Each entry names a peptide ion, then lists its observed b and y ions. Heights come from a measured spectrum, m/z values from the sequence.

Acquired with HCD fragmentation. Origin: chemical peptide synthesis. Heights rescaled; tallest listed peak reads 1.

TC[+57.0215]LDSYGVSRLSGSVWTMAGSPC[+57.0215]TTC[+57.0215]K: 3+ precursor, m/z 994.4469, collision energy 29
147.113=0.146 [y(1)]
262.086=0.566 [b(2)]
490.197=0.138 [b(4)]
509.239=0.187 [y(4)]
742.346=0.210 [b(14)^2]
766.322=1.000 [y(6)]
853.354=0.344 [y(7)]
910.376=0.901 [y(8)]
935.444=0.266 [b(17)^2]
981.413=0.846 [y(9)]
1043.479=0.146 [y(19)^2]
1112.453=0.474 [y(10)]
1121.524=0.334 [y(21)^2]
1213.501=0.429 [y(11)]
1246.572=0.237 [y(23)^2]
1304.085=0.188 [y(24)^2]
1399.580=0.223 [y(12)]
1582.753=0.168 [b(15)]

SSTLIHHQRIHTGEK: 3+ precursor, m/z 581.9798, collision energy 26
147.113=0.109 [y(1)]
175.071=0.139 [b(2)]
276.119=0.069 [b(3)]
276.155=0.014 [y(2)]
389.203=0.154 [b(4)]
420.738=0.044 [y(7)^2]
434.225=0.047 [y(4)]
484.767=0.173 [y(8)^2]
502.287=0.019 [b(5)]
530.786=0.044 [b(9)^2]
553.297=0.614 [y(9)^2]
571.283=0.017 [y(5)]
587.328=0.015 [b(10)^2]
621.826=1.000 [y(10)^2]
639.346=0.083 [b(6)]
655.857=0.088 [b(11)^2]
678.368=0.776 [y(11)^2]
684.367=0.021 [y(6)]
734.910=0.610 [y(12)^2]
785.434=0.727 [y(13)^2]
799.413=0.378 [b(14)^2]
828.950=0.098 [y(14)^2]

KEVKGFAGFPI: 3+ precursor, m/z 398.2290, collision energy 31
132.102=0.194 [y(1)]
229.155=1.000 [y(2)]
258.145=0.063 [b(2)]
357.213=0.249 [b(3)]
380.721=0.049 [b(7)^2]
409.232=0.183 [b(8)^2]
418.737=0.061 [y(8)^2]
433.245=0.232 [y(4)]
482.766=0.231 [b(9)^2]
485.308=0.058 [b(4)]
542.330=0.142 [b(5)]
689.398=0.188 [b(6)]
760.435=0.098 [b(7)]
817.457=0.519 [b(8)]
964.525=0.088 [b(9)]

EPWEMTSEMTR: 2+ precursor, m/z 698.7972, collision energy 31
175.119=0.103 [y(1)]
227.103=0.030 [b(2)]
276.167=0.088 [y(2)]
407.207=0.127 [y(3)]
413.182=0.052 [b(3)]
536.250=0.102 [y(4)]
585.750=0.015 [y(9)^2]
623.282=0.475 [y(5)]
634.276=0.111 [y(10)^2]
673.265=0.010 [b(5)]
724.329=0.953 [y(6)]
855.370=1.000 [y(7)]
984.412=0.579 [y(8)]
1170.492=0.302 [y(9)]

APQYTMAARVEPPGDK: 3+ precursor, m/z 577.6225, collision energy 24
147.113=0.054 [y(1)]
169.097=0.205 [b(2)]
297.156=0.067 [b(3)]
460.219=0.107 [b(4)]
484.762=0.049 [y(9)^2]
513.267=0.157 [y(5)]
520.280=0.104 [y(10)^2]
561.267=0.022 [b(5)]
585.800=0.119 [y(11)^2]
609.800=0.101 [b(11)^2]
636.324=0.444 [y(12)^2]
717.856=0.901 [y(13)^2]
781.885=1.000 [y(14)^2]
792.877=0.023 [b(15)^2]
830.412=0.092 [y(15)^2]